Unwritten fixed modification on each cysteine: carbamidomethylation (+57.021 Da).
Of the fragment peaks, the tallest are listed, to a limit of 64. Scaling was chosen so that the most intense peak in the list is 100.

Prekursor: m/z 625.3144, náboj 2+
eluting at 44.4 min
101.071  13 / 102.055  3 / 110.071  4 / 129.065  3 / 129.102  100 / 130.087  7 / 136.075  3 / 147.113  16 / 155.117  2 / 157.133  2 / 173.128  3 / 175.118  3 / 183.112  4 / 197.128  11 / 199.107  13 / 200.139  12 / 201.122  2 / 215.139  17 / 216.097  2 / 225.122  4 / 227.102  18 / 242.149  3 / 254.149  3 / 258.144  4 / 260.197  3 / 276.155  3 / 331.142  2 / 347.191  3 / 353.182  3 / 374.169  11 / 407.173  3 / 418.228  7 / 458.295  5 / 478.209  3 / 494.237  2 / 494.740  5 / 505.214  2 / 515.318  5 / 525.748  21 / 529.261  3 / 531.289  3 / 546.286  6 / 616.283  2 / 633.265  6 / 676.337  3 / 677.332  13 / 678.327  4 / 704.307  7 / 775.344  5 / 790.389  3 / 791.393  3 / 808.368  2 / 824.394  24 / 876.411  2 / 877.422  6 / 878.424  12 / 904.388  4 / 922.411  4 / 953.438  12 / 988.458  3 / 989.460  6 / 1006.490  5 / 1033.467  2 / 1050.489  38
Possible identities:
- AKPEFMQAAEK | confident
Formula: C55H88N14O17S
Error: -2.4 ppm
Cleavages seen: 9 of 10
Source protein: Thioredoxin domain-containing protein (DPMN_031692, A0A9D4M3L0)
Precursor neutral mass: 1248.614 Da
Residues whose order the peaks leave open: A1-K2
Fragment ions:
  129.102 y1-H2O
  1050.489 y9
  824.394 y7
  525.748 y9^2+
  147.113 y1
  677.332 y6
  101.071 Q immonium
  953.438 y8
  200.139 b2
  374.169 internal PEF
  130.087 y1-NH3
  704.307 internal PEFMQA
  418.228 y4
  633.265 internal PEFMQ
  546.286 y5
  258.144 y2-H2O
  183.112 b2-NH3
  276.155 y2
  347.191 y3
  102.055 E immonium
  529.261 y5-NH3
  478.209 internal FMQA
  407.173 internal FMQ
  331.142 internal MQA
  1033.467 y9-NH3

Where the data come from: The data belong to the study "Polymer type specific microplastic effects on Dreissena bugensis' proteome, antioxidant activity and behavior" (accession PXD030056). The sample was prepared from Dreissena rostriformis bugensis. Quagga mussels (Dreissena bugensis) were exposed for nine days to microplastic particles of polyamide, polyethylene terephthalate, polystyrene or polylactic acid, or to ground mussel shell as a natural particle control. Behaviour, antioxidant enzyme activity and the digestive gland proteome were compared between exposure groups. Experimental condition: material: digestive gland. Digestion enzyme: trypsin. The instrument in this experiment was Q Exactive HF-X.